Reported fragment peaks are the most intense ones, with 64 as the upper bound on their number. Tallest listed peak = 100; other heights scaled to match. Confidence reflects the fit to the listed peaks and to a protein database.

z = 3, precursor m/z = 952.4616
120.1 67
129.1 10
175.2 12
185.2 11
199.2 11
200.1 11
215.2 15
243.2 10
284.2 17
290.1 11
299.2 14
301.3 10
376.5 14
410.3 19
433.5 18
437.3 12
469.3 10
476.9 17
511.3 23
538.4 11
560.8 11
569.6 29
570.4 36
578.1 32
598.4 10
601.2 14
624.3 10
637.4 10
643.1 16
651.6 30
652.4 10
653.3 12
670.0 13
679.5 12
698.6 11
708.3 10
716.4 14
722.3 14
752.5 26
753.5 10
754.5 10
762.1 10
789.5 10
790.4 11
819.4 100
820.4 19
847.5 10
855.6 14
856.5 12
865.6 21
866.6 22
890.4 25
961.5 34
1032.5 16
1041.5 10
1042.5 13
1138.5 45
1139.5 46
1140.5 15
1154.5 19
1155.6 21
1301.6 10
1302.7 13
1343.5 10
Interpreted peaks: y_4 at 538.4; y_5 at 653.3; y_7 at 855.6; y_9 at 1041.5; y_10 at 1138.5; b_3 at 299.2; b_5 at 511.3; b_6 at 624.3; b_7 at 752.5; b_8 at 865.6; b_8^2+ at 433.5; b_9^2+ at 476.9; b_11 at 1154.5; b_11^2+ at 578.1; b_12 at 1301.6; b_12^2+ at 651.6; b_13^2+ at 708.3; b_8-H2O at 847.5; Imm-F at 120.1; b_7 isotope at 753.5
Top candidate: AARPDIQISSDFIVGFPGETTDDFEK [near certain]
Modifications: none | Elemental formula: C127H191N31O44 | Explained intensity: 35% | Bond coverage: 14 of 25 | Precursor neutral mass: 2854.363 Da | Order not shown by the fragments: A1-R3, P4-D5, S10-D11, V14-F16, G18-E19, D23-K26

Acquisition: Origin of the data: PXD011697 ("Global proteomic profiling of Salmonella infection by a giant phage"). Sample conditions: organism: Salmonella enterica serovar Typhimurium; material: cells; medium: M9CA medium with glucose. The digest was prepared with trypsin. Measurements were performed with Orbitrap Fusion Lumos as the instrument. Low-resolution MS/MS; allow 0.5 m/z on fragment masses.